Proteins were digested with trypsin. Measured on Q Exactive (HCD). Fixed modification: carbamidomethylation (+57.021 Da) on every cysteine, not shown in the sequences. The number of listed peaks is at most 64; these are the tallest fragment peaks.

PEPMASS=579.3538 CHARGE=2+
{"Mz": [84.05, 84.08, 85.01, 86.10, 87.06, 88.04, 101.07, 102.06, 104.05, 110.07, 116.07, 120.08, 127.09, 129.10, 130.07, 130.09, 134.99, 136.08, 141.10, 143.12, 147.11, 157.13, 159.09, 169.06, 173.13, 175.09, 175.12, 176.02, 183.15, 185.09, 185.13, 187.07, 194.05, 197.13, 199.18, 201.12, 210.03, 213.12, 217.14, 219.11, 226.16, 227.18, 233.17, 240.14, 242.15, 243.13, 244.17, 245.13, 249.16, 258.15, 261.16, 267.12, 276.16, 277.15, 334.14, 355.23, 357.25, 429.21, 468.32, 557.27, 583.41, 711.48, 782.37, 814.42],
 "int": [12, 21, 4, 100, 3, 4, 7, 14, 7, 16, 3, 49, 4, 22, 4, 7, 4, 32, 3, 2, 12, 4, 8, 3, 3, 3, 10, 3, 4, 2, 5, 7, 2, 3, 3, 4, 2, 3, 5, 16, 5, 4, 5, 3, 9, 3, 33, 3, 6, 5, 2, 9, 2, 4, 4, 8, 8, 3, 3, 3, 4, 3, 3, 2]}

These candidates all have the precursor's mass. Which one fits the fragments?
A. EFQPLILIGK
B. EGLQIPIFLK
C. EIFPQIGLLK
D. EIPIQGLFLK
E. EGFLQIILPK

EGFLQIILPK (E).

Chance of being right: 0.99
Assignments: E-H2O immonium = 84.05, K-NH3 immonium = 84.08, L/I immonium = 86.10, Q immonium = 101.07, a1 = 102.06, F immonium = 120.08, y1-H2O = 129.10, y1-NH3 = 130.09, y1 = 147.11, b2-H2O = 169.06, b2 = 187.07, int II-CO = 199.18, y2-H2O = 226.16, int II = 227.18, int FL-CO = 233.17, int LQ = 242.15, y2 = 244.17, int FL = 261.16, b3 = 334.14, int LQI = 355.23, y3 = 357.25, b4-H2O = 429.21, int LQII = 468.32, b5-H2O = 557.27, y5 = 583.41, y6 = 711.48